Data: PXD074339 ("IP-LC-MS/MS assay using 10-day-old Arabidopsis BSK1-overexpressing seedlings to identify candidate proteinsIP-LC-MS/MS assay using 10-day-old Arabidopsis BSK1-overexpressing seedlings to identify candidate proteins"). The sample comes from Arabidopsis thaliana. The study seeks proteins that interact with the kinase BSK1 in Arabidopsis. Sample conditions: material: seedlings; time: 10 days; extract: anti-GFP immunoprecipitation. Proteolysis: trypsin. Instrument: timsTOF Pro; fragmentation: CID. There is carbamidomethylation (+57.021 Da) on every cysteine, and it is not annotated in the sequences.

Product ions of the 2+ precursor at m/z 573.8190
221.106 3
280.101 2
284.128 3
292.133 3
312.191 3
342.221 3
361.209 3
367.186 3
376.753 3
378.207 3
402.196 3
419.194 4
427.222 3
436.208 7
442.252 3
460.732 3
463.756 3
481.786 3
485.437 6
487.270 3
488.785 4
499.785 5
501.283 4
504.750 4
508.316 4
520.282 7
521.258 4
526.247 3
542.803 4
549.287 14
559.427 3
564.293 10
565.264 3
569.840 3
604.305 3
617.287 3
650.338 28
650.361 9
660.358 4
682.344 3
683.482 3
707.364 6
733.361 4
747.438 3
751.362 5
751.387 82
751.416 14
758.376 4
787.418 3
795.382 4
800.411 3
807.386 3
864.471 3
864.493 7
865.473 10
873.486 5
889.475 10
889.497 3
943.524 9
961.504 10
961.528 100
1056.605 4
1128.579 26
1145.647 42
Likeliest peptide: GKPITTLTCR
How sure: high
PTMs: only the fixed ones
Monoisotopic mass: 1145.6227 Da
Matched intensity: 46%
Backbone bonds with an ion: 6 of 9
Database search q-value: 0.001
Residues the ladder does not order: G1-K2, T8-R10
Interpreted peaks: y6-H2O++ 367.186 | y3 436.208 | y4 549.287 | y5 650.338 | y6-H2O 733.361 | y6 751.387 | y7 864.471 | y8-H2O 943.524 | y8 961.528